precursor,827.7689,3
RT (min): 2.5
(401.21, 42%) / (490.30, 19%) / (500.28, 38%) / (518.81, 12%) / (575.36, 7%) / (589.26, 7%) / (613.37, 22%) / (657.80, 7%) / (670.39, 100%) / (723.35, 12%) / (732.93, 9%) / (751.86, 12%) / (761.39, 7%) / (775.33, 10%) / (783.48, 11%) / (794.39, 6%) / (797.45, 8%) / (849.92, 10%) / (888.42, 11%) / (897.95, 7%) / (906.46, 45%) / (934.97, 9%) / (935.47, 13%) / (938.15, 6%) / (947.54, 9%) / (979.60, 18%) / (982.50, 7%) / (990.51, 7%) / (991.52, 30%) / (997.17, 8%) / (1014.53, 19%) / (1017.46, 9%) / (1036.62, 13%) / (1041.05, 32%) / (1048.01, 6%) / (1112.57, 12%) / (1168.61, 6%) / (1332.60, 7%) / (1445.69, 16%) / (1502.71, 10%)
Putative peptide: SLDSWWLQ[+0.9840]ESVLGPVLGIVPER
Assignment confidence: firm
Lower-ranked matches: nothing close
Modified residues: deamidation on Q8 | Formula: C115H177N27O34 | Mass error: -4.1 ppm | Share of listed intensity explained: 58% | Bond coverage: 12 of 21 | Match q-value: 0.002 | Measured neutral mass: 2480.285 Da
What each peak is:
401.21,y(3)
490.30,y(9)++
500.28,y(4)
518.81,y(10)++
575.36,y(11)++
589.26,b(5)
613.37,y(5)
670.39,y(6)
732.93,y(14)++
775.33,b(6)
783.48,y(7)
797.45,y(15)++
888.42,b(7)
979.60,y(9)
1017.46,b(8)
1036.62,y(10)
1332.60,b(11)
1445.69,b(12)
1502.71,b(13)

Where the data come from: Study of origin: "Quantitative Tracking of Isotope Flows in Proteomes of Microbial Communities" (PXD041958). Chemoautotrophic acid mine drainage biofilms grown in laboratory bioreactors with (15NH4)2SO4 as nitrogen source; whole-cell protein extract digested and analysed by LC-MS/MS on an LTQ Orbitrap Velos with Orbitrap MS2. Experimental condition: organism: acid mine drainage microbial community; material: biofilm; time: time point 0; setting: laboratory bioreactor, 40 °C, aerobic. The proteins were cleaved with trypsin. Mass spectrometer: LTQ Orbitrap Velos. Fragmentation method: CID.